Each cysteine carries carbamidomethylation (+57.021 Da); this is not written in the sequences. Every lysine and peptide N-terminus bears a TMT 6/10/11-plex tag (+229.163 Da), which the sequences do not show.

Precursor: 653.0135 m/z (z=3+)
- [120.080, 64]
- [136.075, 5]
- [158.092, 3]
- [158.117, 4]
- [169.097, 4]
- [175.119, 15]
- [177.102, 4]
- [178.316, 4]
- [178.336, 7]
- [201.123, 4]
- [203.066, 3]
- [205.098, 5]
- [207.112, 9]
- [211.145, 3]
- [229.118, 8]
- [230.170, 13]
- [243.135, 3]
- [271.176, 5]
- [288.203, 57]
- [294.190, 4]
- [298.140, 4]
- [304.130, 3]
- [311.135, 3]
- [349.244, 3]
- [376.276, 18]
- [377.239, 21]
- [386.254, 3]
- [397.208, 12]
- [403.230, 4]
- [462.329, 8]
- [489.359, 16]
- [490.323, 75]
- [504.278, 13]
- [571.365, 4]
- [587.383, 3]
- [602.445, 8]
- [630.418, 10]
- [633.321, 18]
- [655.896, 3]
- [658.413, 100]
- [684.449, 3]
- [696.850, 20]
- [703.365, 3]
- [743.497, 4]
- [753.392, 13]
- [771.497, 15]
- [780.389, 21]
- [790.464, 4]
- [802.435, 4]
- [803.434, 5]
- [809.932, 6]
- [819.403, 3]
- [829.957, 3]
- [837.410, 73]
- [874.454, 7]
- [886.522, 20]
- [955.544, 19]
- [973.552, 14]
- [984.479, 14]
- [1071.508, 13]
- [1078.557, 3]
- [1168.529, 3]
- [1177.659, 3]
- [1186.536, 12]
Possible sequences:
* FIPAIDSFGFETDLR	0.99
Formula: C89[13C]4H138N19[15N]O26
Calculated mass: 1956.0196 Da
Mass error: -0.5 ppm
Intensity explained: 79%
Bonds covered: 13 of 14
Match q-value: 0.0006
From protein: 116 kDa U5 small nuclear ribonucleoprotein component (EFTUD2, Q15029)
Measured neutral mass: 1956.019 Da
Peptide ends: one end was not made by the enzyme
Order not shown by the fragments: P3-A4
Ion assignments: y1+ = 175.119, y2+ = 288.203, y3+ = 403.230, y4+ = 504.278, y5+ = 633.321, y6+ = 780.389, y7+ = 837.410, y8+ = 984.479, y9+ = 1071.508, y10+ = 1186.536, b1+ = 377.239, b2+ = 490.323, b4+ = 658.413, b5+ = 771.497, b6+ = 886.522, b7+ = 973.552, y1-NH3+ = 158.092, y2-NH3+ = 271.176, y7-H2O+ = 819.403, y10-H2O+ = 1168.529, b7-H2O+ = 955.544, a1+ = 349.244, a2+ = 462.329, a4+ = 630.418, a5+ = 743.497, PA internal = 169.097, FG-CO internal = 177.102, ID-CO internal = 201.123, DS internal = 203.066, FG internal = 205.098, IP internal = 211.145, ID internal = 229.118, PAID internal = 397.208, imm(F) = 120.080, cleaved tag = 230.170

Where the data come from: This sample is of Homo sapiens origin. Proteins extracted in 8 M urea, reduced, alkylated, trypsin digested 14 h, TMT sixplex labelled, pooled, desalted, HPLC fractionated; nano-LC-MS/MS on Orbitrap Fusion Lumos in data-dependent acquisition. Experimental condition: material: cultured cells. The protein sample was treated with trypsin for digestion. Fragmentation was carried out by HCD, with Orbitrap Fusion Lumos as the instrument.